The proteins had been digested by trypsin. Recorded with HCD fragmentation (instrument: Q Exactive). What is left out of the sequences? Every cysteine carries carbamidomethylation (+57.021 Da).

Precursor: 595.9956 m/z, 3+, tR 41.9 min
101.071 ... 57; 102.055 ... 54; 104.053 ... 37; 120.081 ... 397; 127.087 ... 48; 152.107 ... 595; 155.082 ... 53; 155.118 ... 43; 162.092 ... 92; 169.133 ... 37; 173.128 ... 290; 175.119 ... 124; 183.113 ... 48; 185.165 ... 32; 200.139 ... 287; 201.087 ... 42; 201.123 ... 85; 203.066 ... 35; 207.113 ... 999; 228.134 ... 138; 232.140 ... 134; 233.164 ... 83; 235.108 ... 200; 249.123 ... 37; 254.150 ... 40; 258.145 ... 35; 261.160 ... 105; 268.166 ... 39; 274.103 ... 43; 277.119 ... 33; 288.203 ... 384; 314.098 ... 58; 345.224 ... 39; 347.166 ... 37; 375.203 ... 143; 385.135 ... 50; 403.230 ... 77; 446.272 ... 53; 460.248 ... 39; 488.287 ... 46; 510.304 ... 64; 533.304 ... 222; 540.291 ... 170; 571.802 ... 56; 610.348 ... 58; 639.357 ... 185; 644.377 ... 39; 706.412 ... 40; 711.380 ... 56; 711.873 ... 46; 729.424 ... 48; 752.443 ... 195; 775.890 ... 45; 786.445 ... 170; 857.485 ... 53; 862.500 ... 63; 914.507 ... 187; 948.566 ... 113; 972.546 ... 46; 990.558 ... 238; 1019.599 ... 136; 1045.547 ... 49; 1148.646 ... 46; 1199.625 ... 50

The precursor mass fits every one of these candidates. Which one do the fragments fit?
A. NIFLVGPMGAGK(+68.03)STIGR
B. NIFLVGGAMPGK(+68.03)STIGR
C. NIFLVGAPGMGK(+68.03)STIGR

A, peptide NIFLVGPMGAGK(+68.03)STIGR. Ion matches (b and y): 16 for A, 13 for B and 13 for C.

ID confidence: 99%
Peak annotations: 175.119 -> y1; 232.140 -> y2; 345.224 -> y3; 446.272 -> y4; 533.304 -> y5; 729.424 -> y6; 786.445 -> y7; 857.485 -> y8; 914.507 -> y9; 1045.547 -> y10; 571.802 -> y11++; 1199.625 -> y12; 228.134 -> b2; 375.203 -> b3; 488.287 -> b4; 644.377 -> b6; 200.139 -> a2; 254.150 -> internal VGP; 104.053 -> imm. M; 120.081 -> imm. F